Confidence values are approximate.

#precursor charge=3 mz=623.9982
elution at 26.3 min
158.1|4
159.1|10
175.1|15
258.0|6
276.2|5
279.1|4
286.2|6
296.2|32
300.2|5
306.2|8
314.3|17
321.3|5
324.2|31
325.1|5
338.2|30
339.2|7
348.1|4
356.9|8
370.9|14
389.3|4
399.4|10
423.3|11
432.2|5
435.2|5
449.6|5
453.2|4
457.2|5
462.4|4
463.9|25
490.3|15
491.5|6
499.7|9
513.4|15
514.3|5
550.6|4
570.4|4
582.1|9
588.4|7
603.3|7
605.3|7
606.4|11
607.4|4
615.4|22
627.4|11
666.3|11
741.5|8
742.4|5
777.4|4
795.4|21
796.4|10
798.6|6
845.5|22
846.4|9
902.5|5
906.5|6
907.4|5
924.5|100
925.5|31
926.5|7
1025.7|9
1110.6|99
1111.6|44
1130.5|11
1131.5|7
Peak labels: 276.2 [y2], 389.3 [y3], 324.2 [y5 2+], 845.5 [y7], 423.3 [y7 2+], 1130.5 [y10], 490.3 [b4], 627.4 [b5], 314.3 [b5 2+], 370.9 [b6 2+], 399.4 [b7 2+], 1025.7 [b9], 513.4 [b9 2+], 741.5 [b13 2+], 463.9 [b8 2+ or y8-H2O 2+], 491.5 [b4 isotope], 846.4 [y7 isotope], 1131.5 [y10 isotope]
Matches:
1. RPVHHLGEVPTEELEK: 99%
Formula: C82H132N24O26 | Monoisotopic mass: 1868.9745 Da | Precursor error: -0.9 ppm | Share of listed intensity explained: 27% | Measured neutral mass: 1868.973 Da | Stretches of unproven order: R1-H4, E8-V9, P10-T11, E15-K16

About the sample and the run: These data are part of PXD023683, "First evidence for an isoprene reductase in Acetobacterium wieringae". Conditions of this sample: organism: enrichment culture (Acetobacterium wieringae and Comamonas sp.); material: cells; medium: H2/bicarbonate minimal medium; treatment: isoprene; time: 10 days. Protease used: trypsin. Instrument: Orbitrap Fusion Lumos; fragmentation: HCD. Low-resolution MS/MS; allow 0.5 m/z on fragment masses.